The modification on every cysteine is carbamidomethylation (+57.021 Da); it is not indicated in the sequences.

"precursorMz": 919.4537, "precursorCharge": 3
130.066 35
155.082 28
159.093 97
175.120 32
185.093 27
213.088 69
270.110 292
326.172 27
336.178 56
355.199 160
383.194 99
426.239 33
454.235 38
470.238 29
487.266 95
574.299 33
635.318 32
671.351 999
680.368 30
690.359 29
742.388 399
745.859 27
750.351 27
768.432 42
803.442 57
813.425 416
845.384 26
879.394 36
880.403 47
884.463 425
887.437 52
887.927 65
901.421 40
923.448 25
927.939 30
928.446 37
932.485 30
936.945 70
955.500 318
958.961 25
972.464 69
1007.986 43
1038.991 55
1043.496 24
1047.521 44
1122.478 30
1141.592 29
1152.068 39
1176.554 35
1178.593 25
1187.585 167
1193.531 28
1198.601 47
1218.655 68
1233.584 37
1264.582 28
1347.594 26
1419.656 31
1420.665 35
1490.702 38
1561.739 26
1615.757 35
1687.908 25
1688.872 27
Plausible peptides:
#1 GPDLPSLPSHALEDEGWAAAAPSPGSAR - 99%
Mods: none
Formula: C120H182N34O41
Error: +6.9 ppm
Bond coverage: 14 of 27
Protein match: Cdc42 effector protein 4 (CDC42EP4, Q9H3Q1)
Location: 270-297
Organism: Homo sapiens
Precursor neutral mass: 2755.339 Da
Peak annotations: 175.120 y1, 487.266 y5, 574.299 y6, 671.351 y7, 336.178 y7^2, 742.388 y8, 813.425 y9, 884.463 y10, 955.500 y11, 1198.601 y13, 1038.991 y21^2, 1187.585 y24^2, 155.082 b2, 270.110 b3, 383.194 b4, 680.368 b7, 1615.757 b16, 901.421 b17^2, 936.945 b18^2, 972.464 b19^2, 1007.986 b20^2, 1043.496 b21^2, 470.238 y5-17, 927.939 b18-18^2, 355.199 a4, 185.093 internal PS, 213.088 internal PD, 326.172 internal PDL, 635.318 internal PSHALE, 159.093 immonium W, 928.446 b18-18^2+i

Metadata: The sample was prepared from Homo sapiens. Spectra were acquired by HCD fragmentation.